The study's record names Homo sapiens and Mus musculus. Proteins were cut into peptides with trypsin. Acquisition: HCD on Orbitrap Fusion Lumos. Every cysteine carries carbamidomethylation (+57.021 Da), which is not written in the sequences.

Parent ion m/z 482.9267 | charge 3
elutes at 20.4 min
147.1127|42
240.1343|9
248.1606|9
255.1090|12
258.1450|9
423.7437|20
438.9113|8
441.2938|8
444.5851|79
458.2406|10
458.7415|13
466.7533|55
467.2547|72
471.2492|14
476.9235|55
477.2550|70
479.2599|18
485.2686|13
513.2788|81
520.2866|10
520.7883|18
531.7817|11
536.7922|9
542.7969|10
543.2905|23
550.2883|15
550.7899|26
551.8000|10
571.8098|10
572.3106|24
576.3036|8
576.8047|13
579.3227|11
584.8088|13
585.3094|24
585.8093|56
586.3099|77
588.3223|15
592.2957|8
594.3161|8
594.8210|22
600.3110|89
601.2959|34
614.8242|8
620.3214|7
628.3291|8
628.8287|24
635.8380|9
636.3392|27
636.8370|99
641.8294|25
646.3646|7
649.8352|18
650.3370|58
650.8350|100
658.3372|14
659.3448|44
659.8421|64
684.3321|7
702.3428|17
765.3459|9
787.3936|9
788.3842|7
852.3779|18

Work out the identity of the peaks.
147.1127 y1; 248.1606 y2; 255.1090 b2-17; 423.7437 y7^2; 444.5851 y11^3; 476.9235 prec-18^3; 477.2550 prec-17^3; 479.2599 b8^2; 531.7817 y9^2; 543.2905 b9^2; 579.3227 y10-18^2; 588.3223 y10^2; 600.3110 b10^2; 601.2959 b5; 641.8294 b11-18^2; 646.3646 y5; 650.8350 b11^2; 684.3321 b6-18; 702.3428 b6

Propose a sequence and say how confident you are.
DRLSETVRQNTK (prob. 99%)